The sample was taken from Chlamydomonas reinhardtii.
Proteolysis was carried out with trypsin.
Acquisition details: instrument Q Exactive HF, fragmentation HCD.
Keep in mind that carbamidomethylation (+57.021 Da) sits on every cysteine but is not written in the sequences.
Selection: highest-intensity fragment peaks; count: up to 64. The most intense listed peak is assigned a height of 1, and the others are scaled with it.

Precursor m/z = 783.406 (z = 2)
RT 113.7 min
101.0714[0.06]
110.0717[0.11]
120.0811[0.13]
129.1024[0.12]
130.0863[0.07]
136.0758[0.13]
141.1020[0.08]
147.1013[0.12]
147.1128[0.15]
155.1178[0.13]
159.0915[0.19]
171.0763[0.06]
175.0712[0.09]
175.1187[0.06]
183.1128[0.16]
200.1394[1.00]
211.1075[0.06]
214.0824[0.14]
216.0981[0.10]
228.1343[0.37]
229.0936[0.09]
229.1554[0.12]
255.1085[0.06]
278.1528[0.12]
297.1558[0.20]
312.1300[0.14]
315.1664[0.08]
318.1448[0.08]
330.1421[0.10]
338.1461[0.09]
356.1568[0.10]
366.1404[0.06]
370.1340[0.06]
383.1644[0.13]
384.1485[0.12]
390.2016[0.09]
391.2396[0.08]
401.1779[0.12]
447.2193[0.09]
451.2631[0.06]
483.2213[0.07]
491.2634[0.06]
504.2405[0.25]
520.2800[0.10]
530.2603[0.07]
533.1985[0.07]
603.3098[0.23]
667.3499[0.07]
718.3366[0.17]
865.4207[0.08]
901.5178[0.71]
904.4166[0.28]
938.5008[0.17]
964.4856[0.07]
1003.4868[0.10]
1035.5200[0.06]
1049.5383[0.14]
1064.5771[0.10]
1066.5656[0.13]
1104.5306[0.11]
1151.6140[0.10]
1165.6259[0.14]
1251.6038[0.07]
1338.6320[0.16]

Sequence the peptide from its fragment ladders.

Precursor m/z 783.406, charge 2+, neutral mass 1564.797 Da.

The y ladder begins at 19.018 (water plus a proton) and is read from the C-terminus:
y1 147.1128: +128.0950 = K
y2 278.1528: +131.0400 = M
y3 391.2396: +113.0868 = L/I
y4 520.2800: +129.0404 = E
y5 667.3499: +147.0699 = F
y ion 938.5008: +271.1509 = an open gap
y ion 1066.5656: +128.0648 = Q
y ion 1165.6259: +99.0603 = V
Gap between the last y ion and the whole peptide (MH+): 400.18 = an open gap

In the b series, reading runs from the N-terminus and begins at a proton (1.007):
b ion 229.0936: +228.0863 = a gap that fits M + P, or N + N (order open)
b ion 330.1421: +101.0485 = T
b ion 401.1779: +71.0358 = A

That gives <228.0863>TAVQ<271.1509>FELMK; these steps do not settle the rest. Mass does not tell L from I, so L stands for either.

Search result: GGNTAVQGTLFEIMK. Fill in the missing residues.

- GGN: calculated 228.086, observed 228.0863
- GTL: calculated 271.153, observed 271.1509
Total: 1564.792 Da calculated, 1564.797 Da from the precursor.

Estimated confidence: 99%
Assignments:
* 147.11 = y1
* 278.15 = y2
* 391.24 = y3
* 520.28 = y4
* 667.35 = y5
* 938.50 = y8
* 1066.57 = y9
* 1165.63 = y10
* 229.09 = b3
* 330.14 = b4
* 401.18 = b5
* 129.10 = y1-H2O
* 130.09 = y1-NH3
* 1049.54 = y9-NH3
* 312.13 = b4-H2O
* 383.16 = b5-H2O
* 384.15 = b5-NH3
* 483.22 = b6-NH3
* 101.07 = Imm-Q
* 120.08 = Imm-F
Probably mixed in: NISFTVWDVGGQDK/2 at m/z 783.38, with b2 228.13, b3 315.17, y3 390.20, y4 447.22, y5 504.24, y6 603.31, y7 718.34, y8 904.42, y9 1003.49, y10 1104.53, y11 1251.60, y12 1338.63